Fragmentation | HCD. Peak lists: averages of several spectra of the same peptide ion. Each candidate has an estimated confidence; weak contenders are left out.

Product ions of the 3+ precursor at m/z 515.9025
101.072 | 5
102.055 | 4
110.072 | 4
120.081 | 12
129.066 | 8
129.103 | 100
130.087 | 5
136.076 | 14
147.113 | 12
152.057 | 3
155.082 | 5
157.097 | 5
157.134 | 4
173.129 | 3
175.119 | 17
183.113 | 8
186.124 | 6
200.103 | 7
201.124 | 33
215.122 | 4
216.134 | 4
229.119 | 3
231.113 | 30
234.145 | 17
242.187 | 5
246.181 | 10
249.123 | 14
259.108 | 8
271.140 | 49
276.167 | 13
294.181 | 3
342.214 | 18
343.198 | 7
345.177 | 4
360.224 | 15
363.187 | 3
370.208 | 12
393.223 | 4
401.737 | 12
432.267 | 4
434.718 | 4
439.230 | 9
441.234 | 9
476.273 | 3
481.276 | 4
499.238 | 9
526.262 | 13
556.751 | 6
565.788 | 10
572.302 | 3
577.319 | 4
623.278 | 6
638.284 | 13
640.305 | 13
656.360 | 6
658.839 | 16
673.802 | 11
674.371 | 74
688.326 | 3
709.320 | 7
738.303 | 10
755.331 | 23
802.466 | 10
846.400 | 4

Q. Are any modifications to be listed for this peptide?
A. Modifications to report: none.

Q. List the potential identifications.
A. GAAAYDESYADTRR - 0.99

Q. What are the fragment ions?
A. a2+ at 101.07, imm. E at 102.06, b2+ at 129.07, imm. Y at 136.08, y1+ at 175.12, b3+ at 200.10, b4+ at 271.14, y3+ at 432.27, y7++ at 434.72, y8++ at 499.24, y9++ at 556.75, y10++ at 638.28, y11++ at 673.80, y12++ at 709.32

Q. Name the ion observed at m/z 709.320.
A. The peak at m/z 709.320 comes from y12++, that is, the last 12 residues (AAYDESYADTRR), charge 2+.

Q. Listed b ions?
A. b2, b3 and b4.